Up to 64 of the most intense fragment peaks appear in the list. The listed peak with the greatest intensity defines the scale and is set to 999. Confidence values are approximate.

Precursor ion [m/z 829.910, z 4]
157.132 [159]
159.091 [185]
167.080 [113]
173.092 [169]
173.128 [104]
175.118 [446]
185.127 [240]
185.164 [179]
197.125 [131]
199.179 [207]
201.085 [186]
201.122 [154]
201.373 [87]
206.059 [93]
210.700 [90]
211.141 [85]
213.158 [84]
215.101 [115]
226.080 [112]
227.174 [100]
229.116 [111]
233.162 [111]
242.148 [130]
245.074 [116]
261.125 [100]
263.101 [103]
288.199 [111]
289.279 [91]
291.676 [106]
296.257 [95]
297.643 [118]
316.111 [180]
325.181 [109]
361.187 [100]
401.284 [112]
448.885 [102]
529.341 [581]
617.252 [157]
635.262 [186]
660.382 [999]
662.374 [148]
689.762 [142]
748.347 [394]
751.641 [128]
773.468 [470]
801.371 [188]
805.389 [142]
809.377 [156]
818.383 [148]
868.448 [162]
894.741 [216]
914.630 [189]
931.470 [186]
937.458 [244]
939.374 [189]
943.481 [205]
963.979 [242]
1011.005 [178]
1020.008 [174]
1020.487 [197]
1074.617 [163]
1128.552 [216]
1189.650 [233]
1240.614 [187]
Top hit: TAFDEAIAELDTLN[Deamidated]EDSYKDSTLIMQLLR
ID confidence: 90%
Mods: deamidation on N14
Formula: C144H230N34O53S
Monoisotopic mass: 3315.6068 Da
Explained intensity: 56%
Bonds covered: 13 of 28
Species: Homo sapiens
Assignments: int. AI-CO 157.132; b2 173.092; y1 175.118; int. AI 185.127; int. LI-CO 199.179; int. EA 201.085; int. LD-CO 201.122; int. LI 227.174; int. LD 229.116; int. QL 242.148; int. DE 245.074; int. FD 263.101; y2 288.199; int. DEA 316.111; y3 401.284; y4 529.341; b6-H2O 617.252; b6 635.262; y5 660.382; b7 748.347; y6 773.468; b8-H2O 801.371; y16++ 963.979; y9 1074.617; y19++ 1128.552; y10 1189.650; y21-H2O++ 1240.614

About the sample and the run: Sample organism: Homo sapiens. Sample conditions: material: monocyte culture supernatant (secretome); method: SDS-PAGE in-gel digest, nanoLC-MS/MS Q Exactive HCD, label-free. The proteins underwent trypsin digestion. Method used for fragmentation: HCD.